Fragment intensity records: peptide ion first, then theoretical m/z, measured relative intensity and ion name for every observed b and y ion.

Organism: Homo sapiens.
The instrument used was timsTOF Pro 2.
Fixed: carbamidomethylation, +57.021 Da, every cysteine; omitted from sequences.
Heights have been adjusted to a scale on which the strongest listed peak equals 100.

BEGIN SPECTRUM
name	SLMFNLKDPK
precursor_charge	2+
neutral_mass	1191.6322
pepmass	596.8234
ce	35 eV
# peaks
[992.523,34] y8
[949.481,59] b8
[861.483,34] y7
[834.454,32] b7
[714.414,95] y6
[706.359,21] b6
[600.372,80] y5
[593.275,100] b5
[487.287,54] y4
[479.232,28] b4
[332.164,31] b3
[244.166,95] y2
END SPECTRUM

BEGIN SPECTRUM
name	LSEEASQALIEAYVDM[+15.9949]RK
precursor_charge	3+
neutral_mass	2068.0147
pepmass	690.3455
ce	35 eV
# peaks
[1140.572,57] y9
[1027.488,23] y8
[978.473,72] y17^2+
[934.957,67] y16^2+
[870.435,89] y15^2+
[827.408,31] y6
[770.395,85] y13^2+
[570.790,61] y9^2+
[459.209,100] b4
END SPECTRUM

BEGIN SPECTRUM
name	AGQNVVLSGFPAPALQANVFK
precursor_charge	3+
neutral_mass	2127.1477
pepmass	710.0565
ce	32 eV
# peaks
[1141.600,72] b12
[1058.599,39] y10
[987.562,58] y9
[973.510,31] b10
[890.509,56] y8
[819.472,85] y7
[682.388,33] b7
[569.304,55] b6
[494.285,100] y9^2+
[410.240,60] y7^2+
END SPECTRUM

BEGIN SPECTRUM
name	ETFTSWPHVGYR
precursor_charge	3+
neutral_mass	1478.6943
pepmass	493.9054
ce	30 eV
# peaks
[1102.543,32] y9
[1001.495,28] y8
[914.463,49] y7
[728.384,100] y6
[675.833,33] y11^2+
[631.331,21] y5
[625.309,25] y10^2+
[551.775,57] y9^2+
[543.256,26] b9^2+
[501.251,32] y8^2+
[494.272,45] y4
[457.735,50] y7^2+
[395.204,52] y3
[364.696,38] y6^2+
[338.182,9] y2
[316.169,35] y5^2+
END SPECTRUM

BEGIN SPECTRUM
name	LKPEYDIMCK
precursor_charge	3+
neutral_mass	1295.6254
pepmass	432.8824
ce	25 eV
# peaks
[958.401,14] y7
[829.358,45] y6
[746.372,45] b6
[666.295,63] y5
[592.278,100] y9^2+
[551.268,88] y4
[528.230,67] y8^2+
[438.184,42] y3
[307.143,87] y2
END SPECTRUM

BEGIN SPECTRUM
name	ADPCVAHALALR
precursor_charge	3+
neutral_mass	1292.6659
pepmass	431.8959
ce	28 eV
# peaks
[1010.556,46] y9
[850.526,57] y8
[822.356,74] b8
[751.457,100] y7
[680.420,48] y6
[554.308,58] y10^2+
[543.361,84] y5
[543.223,73] b5
[505.782,78] y9^2+
[472.324,60] y4
[468.224,9] b9^2+
[376.232,69] y7^2+
[359.240,45] y3
[340.714,69] y6^2+
END SPECTRUM

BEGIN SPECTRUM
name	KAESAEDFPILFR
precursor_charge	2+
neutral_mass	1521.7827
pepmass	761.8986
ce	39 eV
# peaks
[1394.695,21] y12
[1323.658,49] y11
[1194.615,36] y10
[1107.583,56] y9
[1088.526,22] b10
[1036.546,39] y8
[975.442,32] b9
[907.504,63] y7
[878.389,60] b8
[792.477,63] y6
[731.321,82] b7
[645.408,76] y5
[616.294,54] b6
[548.355,49] y4
[487.251,51] b5
[435.271,51] y3
[416.214,63] b4
[329.182,100] b3
END SPECTRUM

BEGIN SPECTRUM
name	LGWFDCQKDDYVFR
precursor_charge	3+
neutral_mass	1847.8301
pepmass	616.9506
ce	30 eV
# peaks
[942.468,77] y7
[907.377,35] b7
[868.380,79] y13^2+
[814.373,52] y6
[779.318,72] b6
[746.830,86] y11^2+
[699.346,61] y5
[673.296,78] y10^2+
[471.738,100] y7^2+
END SPECTRUM

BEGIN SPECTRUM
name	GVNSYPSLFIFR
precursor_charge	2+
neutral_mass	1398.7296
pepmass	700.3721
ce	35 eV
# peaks
[1129.604,49] y9
[1042.572,76] y8
[879.509,100] y7
[782.456,44] y6
[695.424,35] y5
[582.340,72] y4
[521.235,85] b5
[271.140,25] b3
END SPECTRUM

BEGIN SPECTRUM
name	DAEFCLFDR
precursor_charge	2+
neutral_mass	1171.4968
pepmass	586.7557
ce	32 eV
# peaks
[986.440,25] y7
[857.397,45] y6
[710.329,71] y5
[550.298,100] y4
[463.182,39] b4
[437.214,57] y3
[316.114,36] b3
END SPECTRUM

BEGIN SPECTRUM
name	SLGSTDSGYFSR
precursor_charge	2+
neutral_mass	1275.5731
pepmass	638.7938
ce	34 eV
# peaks
[1076.464,63] y10
[1019.443,22] y9
[932.411,100] y8
[831.363,8] y7
[716.336,93] y6
[629.304,55] y5
[572.283,24] y4
[409.219,32] y3
END SPECTRUM

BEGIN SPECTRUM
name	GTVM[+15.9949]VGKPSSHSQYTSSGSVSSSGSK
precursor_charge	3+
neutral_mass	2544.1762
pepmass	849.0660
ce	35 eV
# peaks
[1070.496,57] y12
[997.468,49] b20^2+
[969.448,28] y11
[795.384,69] y9
[738.351,100] b14^2+
[549.274,97] b11^2+
[504.249,90] b5
END SPECTRUM

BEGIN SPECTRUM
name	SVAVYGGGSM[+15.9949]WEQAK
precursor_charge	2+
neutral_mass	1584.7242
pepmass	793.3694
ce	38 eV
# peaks
[1328.594,32] y12
[1229.526,73] y11
[1111.488,31] b11
[1066.462,48] y10
[1009.441,57] y9
[952.419,36] y8
[895.398,33] y7
[808.366,26] y6
[778.373,38] b9
[691.341,68] b8
[661.330,49] y5
[520.277,61] b5
[475.251,32] y4
[357.213,100] b4
[346.208,77] y3
[258.145,9] b3
END SPECTRUM

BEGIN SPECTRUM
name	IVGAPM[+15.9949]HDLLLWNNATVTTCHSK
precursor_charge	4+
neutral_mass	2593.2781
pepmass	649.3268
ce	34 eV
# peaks
[1232.569,76] y11
[1176.645,13] b11
[1127.541,50] y19^2+
[1118.526,42] y10
[1063.560,25] b10
[1005.497,31] y17^2+
[1004.483,47] y9
[950.476,34] b9
[933.446,39] y8
[881.951,50] b16^2+
[837.392,55] b8
[832.398,40] y7
[831.427,22] b15^2+
[733.330,100] y6
[632.282,42] y5
[559.767,46] y10^2+
[532.284,39] b10^2+
[531.234,11] y4
[475.742,96] b9^2+
[371.204,59] y3
[341.218,64] b4
END SPECTRUM